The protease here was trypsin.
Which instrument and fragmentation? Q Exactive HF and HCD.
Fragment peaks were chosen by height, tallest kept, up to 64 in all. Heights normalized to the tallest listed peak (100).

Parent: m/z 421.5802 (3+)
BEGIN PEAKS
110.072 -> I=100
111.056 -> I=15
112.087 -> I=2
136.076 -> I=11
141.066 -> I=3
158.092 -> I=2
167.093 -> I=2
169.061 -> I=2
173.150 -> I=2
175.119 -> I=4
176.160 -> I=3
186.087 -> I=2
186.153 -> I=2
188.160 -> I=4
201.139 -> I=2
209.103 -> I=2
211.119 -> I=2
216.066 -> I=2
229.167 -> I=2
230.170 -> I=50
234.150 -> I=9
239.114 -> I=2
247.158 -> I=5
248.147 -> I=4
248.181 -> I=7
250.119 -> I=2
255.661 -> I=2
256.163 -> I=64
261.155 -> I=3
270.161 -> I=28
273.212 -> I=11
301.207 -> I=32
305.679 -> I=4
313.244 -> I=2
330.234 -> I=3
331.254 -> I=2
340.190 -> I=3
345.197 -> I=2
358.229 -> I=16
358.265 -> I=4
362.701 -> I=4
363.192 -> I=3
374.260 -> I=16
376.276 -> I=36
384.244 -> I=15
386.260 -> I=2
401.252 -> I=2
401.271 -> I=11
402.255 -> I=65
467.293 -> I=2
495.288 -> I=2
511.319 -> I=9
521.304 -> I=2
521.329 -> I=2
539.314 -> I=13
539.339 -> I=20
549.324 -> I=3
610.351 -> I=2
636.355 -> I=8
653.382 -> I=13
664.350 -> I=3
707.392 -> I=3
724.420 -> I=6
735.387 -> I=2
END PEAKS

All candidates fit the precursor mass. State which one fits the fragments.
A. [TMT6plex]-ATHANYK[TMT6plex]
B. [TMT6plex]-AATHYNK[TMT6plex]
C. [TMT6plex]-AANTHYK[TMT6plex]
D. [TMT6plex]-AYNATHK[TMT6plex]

The answer is A.

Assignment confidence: 99%
Fragment annotation:
376.276,y1 +K[TMT6plex]
539.339,y2 +Y
653.382,y3 +N
724.420,y4 +A
301.207,b1 +[TMT6plex]-A
402.255,b2 +T
539.314,b3 +H
270.161,b3(2+)
610.351,b4 +A
305.679,b4(2+)
362.701,b5(2+) +N
358.265,y1-18
521.329,y2-18
636.355,y3-17
707.392,y4-17
384.244,b2-18
521.304,b3-18
261.155,b3-18(2+)
273.212,a1
374.260,a2
511.319,a3
158.092,int(AN-28)
186.087,int(AN)
209.103,int(HA)
211.119,int(TH-28)
239.114,int(TH)
110.072,immonium H
136.076,immonium Y
230.170,intact tag